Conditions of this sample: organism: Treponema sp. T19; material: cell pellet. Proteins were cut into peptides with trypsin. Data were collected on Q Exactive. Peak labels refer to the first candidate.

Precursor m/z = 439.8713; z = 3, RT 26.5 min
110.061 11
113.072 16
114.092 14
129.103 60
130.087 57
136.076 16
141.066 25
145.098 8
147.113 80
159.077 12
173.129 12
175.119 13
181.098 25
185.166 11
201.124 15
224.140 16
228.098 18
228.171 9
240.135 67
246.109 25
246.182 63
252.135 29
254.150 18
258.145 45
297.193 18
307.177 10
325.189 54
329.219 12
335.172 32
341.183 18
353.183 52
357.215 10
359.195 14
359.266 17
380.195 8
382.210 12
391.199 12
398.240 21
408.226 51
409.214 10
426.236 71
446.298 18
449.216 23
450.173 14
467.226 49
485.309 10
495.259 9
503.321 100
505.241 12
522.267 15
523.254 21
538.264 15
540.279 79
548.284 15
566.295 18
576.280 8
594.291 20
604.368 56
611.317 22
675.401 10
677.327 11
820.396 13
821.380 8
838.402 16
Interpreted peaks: y1 +R = 175.119; y3 +C(cam)D = 450.173; b3 +LHE = 380.195; b4(2+) +V = 240.135
Proposed peptide: LHEVM(ox)EIC(cam)DR (90%)
Elemental formula: C53H88N16O19S2
Error: +5.1 ppm
Intensity explained: 6%
Backbone bonds with an ion: 4 of 9
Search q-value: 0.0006
Precursor neutral mass: 1316.592 Da